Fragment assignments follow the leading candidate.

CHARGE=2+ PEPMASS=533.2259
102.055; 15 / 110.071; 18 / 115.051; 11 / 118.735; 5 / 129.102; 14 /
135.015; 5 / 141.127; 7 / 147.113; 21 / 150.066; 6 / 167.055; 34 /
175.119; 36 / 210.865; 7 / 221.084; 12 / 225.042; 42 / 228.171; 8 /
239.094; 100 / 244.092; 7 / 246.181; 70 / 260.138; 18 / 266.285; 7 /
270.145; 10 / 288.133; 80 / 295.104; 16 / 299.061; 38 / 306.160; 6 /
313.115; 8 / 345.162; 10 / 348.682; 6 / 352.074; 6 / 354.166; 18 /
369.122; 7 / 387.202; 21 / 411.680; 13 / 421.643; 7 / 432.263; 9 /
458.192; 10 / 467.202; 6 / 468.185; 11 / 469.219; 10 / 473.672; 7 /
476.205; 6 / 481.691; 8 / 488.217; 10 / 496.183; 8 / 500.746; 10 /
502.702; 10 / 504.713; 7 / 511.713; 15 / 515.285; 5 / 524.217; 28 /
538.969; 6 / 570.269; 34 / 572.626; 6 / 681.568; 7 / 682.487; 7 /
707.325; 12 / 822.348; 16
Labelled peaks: 102.06 = immonium E; 110.07 = immonium H; 115.05 = b(2); 175.12 = y(1); 244.09 = b(3); 306.16 = y(2); 345.16 = y(5)-H2O²⁺; 354.17 = y(5)²⁺; 411.68 = y(6)²⁺; 467.20 = y(7)-H2O²⁺; 468.19 = a(5); 469.22 = y(3); 476.21 = y(7)²⁺; 496.18 = b(5); 504.71 = y(8)²⁺; 524.22 = parent-H2O²⁺; 570.27 = y(4); 707.33 = y(5); 822.35 = y(6)
Match: GGEDHTYMR (confidence 0.99)
Modified residues: none; Chemical formula: C43H64N14O16S; Matched intensity: 29%; Cleavages seen: 8 of 8; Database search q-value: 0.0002; From protein: Diacylglycerol kinase (AXG93_3256s1400, A0A176VKG7); Location: 418-426; Residues the ladder does not order: none

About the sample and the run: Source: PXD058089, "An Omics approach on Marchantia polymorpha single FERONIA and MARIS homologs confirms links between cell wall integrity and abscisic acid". The sample originates from Marchantia polymorpha. The sample: run type: fraction series; material: thallus with rhizoids; pooled conditions: Tak-1, Tak-2, Mpfer-1, Mpmri-1; extract: strong cation exchange fractionation; fraction: SCX fraction 8. Digest: trypsin. Setup: Q Exactive Plus, HCD.